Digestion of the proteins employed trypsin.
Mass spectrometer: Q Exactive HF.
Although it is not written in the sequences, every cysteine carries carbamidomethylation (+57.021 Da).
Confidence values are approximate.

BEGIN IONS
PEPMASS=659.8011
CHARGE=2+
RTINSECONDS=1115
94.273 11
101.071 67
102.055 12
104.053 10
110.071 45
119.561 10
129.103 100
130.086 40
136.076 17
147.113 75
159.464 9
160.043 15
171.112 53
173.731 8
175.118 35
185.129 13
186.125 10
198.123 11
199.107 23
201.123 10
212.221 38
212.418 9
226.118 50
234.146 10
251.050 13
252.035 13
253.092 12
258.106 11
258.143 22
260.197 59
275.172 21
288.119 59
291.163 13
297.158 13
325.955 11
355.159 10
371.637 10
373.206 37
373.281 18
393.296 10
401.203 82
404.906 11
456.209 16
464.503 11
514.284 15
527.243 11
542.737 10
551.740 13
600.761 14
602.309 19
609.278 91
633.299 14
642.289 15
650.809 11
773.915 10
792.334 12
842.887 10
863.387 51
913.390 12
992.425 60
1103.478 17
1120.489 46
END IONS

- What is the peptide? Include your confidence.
  1) TPQEAQEEMQK 0.99

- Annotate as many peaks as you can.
  101.071 Q immonium
102.055 E immonium
104.053 M immonium
129.103 y1-H2O
130.086 y1-NH3
147.113 y1
171.112 a2
199.107 b2
258.143 y2-NH3
275.172 y2
355.159 internal PQE
456.209 b4
527.243 b5
551.740 y9-H2O++
600.761 y10-NH3++
609.278 y10++
863.387 y7
913.390 b8
992.425 y8
1103.478 y9-NH3
1120.489 y9